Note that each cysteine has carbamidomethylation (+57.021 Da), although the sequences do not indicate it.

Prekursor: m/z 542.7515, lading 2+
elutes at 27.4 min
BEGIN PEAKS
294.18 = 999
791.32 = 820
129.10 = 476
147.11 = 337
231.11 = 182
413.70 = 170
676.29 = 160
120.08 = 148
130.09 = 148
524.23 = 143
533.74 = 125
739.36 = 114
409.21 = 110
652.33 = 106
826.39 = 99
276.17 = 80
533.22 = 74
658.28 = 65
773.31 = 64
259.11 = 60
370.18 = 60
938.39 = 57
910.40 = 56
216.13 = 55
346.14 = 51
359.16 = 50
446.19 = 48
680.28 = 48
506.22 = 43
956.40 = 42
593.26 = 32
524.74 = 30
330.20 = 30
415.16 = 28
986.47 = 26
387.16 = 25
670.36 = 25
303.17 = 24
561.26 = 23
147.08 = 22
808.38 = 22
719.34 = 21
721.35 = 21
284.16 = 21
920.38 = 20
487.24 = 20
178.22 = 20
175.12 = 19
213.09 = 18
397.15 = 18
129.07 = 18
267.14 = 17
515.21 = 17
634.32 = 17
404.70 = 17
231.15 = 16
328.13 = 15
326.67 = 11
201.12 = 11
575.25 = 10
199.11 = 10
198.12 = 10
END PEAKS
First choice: [Gln->pyro-Glu]-QFSSKDDFK
Probability correct: 99%
Modifications: cyclisation to pyroglutamate on the N-terminus
Chemical formula: C49H69N11O17
Calculated mass: 1083.4873 Da
Mass error: +1.1 ppm
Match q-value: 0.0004
Observed mass: 1083.488 Da
Stretches of unproven order: none
Assigned peaks: immonium F 120.08, y1-H2O 129.10, y1-NH3 130.09, y1 147.11, int. SK-H2O 198.12, int. SK 216.13, a2 231.11, b2 259.11, y2-H2O 276.17, y2 294.18, int. SSK 303.17, y5++ 326.67, b3-H2O 328.13, b3 346.14, int. KDD 359.16, y6++ 370.18, y7-H2O++ 404.70, y3 409.21, y7++ 413.70, b4-H2O 415.16, int. SKDD 446.19, y8++ 487.24, y4-H2O 506.22, y4 524.23, precursor-H2O++ 533.74, b5 561.26, y5-H2O 634.32, y5 652.33, b6-H2O 658.28, b6 676.29, y6-H2O 721.35, y6 739.36, b7-H2O 773.31, b7 791.32, y7-H2O 808.38, y7 826.39, a8 910.40, b8-H2O 920.38, b8 938.39

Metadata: Instrument and fragmentation method: Orbitrap Fusion ETD, HCD. Sample: chemically synthesised peptides.